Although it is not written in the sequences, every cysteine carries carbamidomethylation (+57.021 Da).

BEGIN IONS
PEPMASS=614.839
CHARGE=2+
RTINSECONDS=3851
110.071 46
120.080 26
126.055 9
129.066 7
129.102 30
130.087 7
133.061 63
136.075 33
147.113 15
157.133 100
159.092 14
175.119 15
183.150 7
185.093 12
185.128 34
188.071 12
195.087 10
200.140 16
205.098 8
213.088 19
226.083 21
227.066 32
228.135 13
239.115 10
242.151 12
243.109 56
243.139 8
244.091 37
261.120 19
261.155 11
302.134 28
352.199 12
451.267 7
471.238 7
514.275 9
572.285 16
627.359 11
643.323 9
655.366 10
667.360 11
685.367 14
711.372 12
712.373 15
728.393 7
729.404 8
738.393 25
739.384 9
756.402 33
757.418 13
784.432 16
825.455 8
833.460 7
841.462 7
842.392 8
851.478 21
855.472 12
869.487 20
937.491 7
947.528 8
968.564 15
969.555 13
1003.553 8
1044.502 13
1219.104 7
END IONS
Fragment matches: y1 +N 133.061 | y2 +Q 261.120 | y6 711.372 | b2 +LA 185.128 | b3 +G 242.151 | b6 +YLH 655.366 | b7 +T 756.402 | b8 +L 869.487 | b9 +V 968.564 | y2-H2O 243.109 | y2-NH3 244.091 | b7-H2O 738.393 | b8-H2O 851.478 | a2 157.133 | a6 627.359 | int(AG) 129.066 | int(VQ-CO) 200.140 | int(VQ) 228.135 | int(HT) 239.115 | int(LHT) 352.199 | int(HTLV) 451.267 | int(GYLH) 471.238 | Imm-H 110.071 | Imm-Y 136.075
Peptide candidates:
1. LAGYLHTLVQN - almost certain, 99%
Calculated monoisotopic mass: 1227.6612 Da
Explained intensity: 55%
Protein match: Phosphatidylcholine-sterol acyltransferase (LCAT, P04180)
Taxon: Homo sapiens
Precursor neutral mass: 1227.663 Da
Stretches of unproven order: L1-A2, Y4-L5

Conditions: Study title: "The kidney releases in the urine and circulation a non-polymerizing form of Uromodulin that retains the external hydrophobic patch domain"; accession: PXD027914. Species sampled: Homo sapiens. Sample details: material: urine; method: Orbitrap Exploris 480, FAIMS 3 compensation voltages, 180 min gradient. Digestion was done with trypsin. How were the ions fragmented? By HCD.